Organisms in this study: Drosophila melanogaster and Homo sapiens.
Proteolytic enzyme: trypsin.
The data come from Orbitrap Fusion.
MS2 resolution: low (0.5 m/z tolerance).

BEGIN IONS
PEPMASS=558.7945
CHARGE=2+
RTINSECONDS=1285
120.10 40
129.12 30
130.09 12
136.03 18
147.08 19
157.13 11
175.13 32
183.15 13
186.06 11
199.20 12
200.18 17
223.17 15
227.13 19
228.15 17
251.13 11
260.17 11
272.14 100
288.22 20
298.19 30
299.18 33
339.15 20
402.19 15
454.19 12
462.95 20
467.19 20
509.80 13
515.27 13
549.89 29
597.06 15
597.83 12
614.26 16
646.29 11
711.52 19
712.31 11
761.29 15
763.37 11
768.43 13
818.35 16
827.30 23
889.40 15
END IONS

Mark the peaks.
y2 (272.14); F immonium (120.10); b3 (299.18); y1 (175.13); precursor-H2O 2+ (549.89); b8-H2O (827.30); b4-NH3 (339.15); y7 (818.35); y5 (614.26); y6 (761.29); y1-H2O (157.13); b2 (186.06)

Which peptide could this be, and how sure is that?
QGIGFLNDPR
Probability correct: 0.95

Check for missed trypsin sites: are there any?
No.